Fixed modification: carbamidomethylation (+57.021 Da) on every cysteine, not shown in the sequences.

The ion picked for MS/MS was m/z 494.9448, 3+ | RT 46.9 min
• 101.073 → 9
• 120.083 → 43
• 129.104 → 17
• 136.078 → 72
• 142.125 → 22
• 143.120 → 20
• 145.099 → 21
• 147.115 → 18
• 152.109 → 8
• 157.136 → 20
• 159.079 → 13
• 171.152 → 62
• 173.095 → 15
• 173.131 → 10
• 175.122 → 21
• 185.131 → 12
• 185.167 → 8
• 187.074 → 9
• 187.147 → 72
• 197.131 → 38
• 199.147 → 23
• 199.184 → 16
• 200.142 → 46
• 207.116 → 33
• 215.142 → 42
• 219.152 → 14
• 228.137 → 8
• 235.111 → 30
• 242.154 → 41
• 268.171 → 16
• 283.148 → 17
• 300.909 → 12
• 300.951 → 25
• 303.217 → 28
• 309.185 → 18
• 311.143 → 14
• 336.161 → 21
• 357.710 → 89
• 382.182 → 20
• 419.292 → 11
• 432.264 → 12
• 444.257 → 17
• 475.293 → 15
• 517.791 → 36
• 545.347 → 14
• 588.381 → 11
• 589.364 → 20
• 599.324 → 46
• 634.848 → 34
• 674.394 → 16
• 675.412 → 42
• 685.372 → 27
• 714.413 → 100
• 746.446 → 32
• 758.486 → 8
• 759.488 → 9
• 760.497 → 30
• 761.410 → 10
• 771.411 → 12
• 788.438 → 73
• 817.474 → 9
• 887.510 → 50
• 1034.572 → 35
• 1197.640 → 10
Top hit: ITAYFVNEIEKR (prob. 99%)
Mods: none
Source protein: YlqD protein (ylqD, A0A1D2KR86)
Position in protein: 57-68
Species: Brochothrix thermosphacta
Observed mass: 1481.813 Da
Order not fixed by the main ion series: none
Peak labels: 120.083 immonium F, 136.078 immonium Y, 145.099 int. TA-CO, 152.109 y2 2+, 173.095 int. TA, 175.122 y1, 187.147 a2, 197.131 b2-H2O, 207.116 int. AY-CO, 215.142 b2, 235.111 int. AY, 268.171 b3-H2O, 283.148 int. YF-CO, 303.217 y2, 311.143 int. YF, 336.161 int. TAY, 382.182 int. AYF, 432.264 y3, 444.257 y7 2+, 517.791 y8 2+, 545.347 y4, 599.324 y9 2+, 634.848 y10 2+, 674.394 y5, 685.372 y11 2+, 771.411 y6-NH3, 788.438 y6, 887.510 y7, 1034.572 y8, 1197.640 y9

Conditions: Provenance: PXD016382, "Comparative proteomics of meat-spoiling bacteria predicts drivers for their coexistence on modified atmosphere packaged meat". Experimental condition: material: bacterial cells; medium: meat simulation medium; time: exponential growth phase. The protein sample was treated with trypsin for digestion. Spectra were acquired by HCD fragmentation; the instrument was Q Exactive HF-X.